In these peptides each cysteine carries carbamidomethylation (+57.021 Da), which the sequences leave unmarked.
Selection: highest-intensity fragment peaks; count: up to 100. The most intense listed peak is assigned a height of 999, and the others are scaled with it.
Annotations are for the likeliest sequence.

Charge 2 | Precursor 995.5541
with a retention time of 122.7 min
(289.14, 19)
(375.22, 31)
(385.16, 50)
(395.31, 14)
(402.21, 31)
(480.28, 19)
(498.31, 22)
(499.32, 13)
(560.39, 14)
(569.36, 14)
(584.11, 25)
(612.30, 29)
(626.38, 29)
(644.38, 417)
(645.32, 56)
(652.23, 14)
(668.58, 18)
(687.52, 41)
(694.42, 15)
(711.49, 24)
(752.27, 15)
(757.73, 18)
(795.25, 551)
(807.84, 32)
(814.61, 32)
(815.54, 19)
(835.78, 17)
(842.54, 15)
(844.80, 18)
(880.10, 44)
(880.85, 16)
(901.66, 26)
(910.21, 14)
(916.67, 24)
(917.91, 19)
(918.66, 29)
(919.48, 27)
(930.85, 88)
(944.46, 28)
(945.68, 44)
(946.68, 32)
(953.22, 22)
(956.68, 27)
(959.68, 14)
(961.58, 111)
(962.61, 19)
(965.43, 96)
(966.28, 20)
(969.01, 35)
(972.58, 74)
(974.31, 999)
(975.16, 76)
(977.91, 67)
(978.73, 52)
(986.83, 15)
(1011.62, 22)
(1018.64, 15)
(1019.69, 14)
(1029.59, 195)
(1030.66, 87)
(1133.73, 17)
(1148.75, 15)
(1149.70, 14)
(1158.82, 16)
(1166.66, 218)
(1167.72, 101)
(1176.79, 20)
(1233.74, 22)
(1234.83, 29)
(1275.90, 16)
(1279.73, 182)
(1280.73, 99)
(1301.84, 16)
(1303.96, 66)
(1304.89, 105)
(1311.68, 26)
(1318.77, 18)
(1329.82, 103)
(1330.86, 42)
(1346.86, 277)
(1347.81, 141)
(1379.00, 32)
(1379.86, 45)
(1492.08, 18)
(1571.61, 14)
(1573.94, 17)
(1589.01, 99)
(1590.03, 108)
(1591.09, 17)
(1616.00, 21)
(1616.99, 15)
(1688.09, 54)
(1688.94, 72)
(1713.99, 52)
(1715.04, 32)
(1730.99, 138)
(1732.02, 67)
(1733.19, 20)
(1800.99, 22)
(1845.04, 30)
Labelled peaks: y3+ at 375.22; y6+ at 644.38; y8+ at 814.61; y10+ at 972.58; y11+ at 1029.59; y12+ at 1166.66; y13+ at 1279.73; y16+ at 1589.01; y16++ at 795.25; y18++ at 880.10; y19++ at 930.85; b4+ at 402.21; b6+ at 612.30; b7+ at 711.49; b9+ at 961.58; b10+ at 1018.64; b12+ at 1176.79; b13+ at 1233.74; b14+ at 1346.86; b17+ at 1616.00; b18+ at 1730.99; y6-H2O+ at 626.38; y11-H2O+ at 1011.62; y6+ isotope at 645.32; y8+ isotope at 815.54; b9+ isotope at 962.61; y11+ isotope at 1030.66; y12+ isotope at 1167.72; y13+ isotope at 1280.73; b14+ isotope at 1347.81; y16+ isotope at 1590.03; b17+ isotope at 1616.99; b18+ isotope at 1732.02
Hits:
- [Carbamyl]-STGLPLVLHGGTGIPTADIK (80%)
- something else (20%)
Observed mass: 1989.094 Da

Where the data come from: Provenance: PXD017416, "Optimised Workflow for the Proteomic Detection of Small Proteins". Material from Bacillus subtilis subsp. subtilis str. 168 was analysed. Enzymatic digestion was performed using trypsin. Fragmentation | CID. Fragment tolerance: 0.5 m/z.